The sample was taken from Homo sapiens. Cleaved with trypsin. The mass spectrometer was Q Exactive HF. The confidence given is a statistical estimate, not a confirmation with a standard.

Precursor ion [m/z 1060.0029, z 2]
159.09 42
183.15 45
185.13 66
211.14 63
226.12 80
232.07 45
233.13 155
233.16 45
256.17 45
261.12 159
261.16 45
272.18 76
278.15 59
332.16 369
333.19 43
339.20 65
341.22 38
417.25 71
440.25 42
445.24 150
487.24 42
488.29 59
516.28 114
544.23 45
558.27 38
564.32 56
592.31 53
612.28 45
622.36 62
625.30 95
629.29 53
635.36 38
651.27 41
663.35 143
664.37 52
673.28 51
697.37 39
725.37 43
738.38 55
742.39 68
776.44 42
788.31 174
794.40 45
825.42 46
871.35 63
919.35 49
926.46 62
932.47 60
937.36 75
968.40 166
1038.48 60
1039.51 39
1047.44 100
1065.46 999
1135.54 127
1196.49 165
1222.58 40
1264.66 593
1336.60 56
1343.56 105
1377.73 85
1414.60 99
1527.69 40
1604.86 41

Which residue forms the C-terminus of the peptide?
K, that is, lysine.

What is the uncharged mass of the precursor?
2117.991 Da, i.e. (m/z − 1.00728) × 2.

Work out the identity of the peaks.
233.16 = a2, 256.17 = ALA internal, 261.12 = y2-NH3, 261.16 = b2, 278.15 = y2, 332.16 = PYA internal, 445.24 = PYAL internal, 516.28 = PYALA internal, 564.32 = a5, 592.31 = b5, 651.27 = y5, 663.35 = PYALAF internal, 673.28 = PPGYEE internal, 776.44 = b7, 871.35 = y7, 968.40 = y8, 1047.44 = y9-H2O, 1065.46 = y9, 1196.49 = y10, 1343.56 = y11, 1414.60 = y12, 1527.69 = y13

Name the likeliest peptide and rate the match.
LFPYALAFMPPGYEEDMK, probability 0.99

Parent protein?
N-alpha-acetyltransferase 15, NatA auxiliary subunit (NAA15, Q9BXJ9), residues 831 to 848.

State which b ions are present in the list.
b2, b5 and b7.

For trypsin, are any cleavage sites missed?
No, none.

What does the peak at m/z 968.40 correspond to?
The annotation at m/z 968.40 is y8, which stands for the last 8 residues (PGYEEDMK), charge 1+.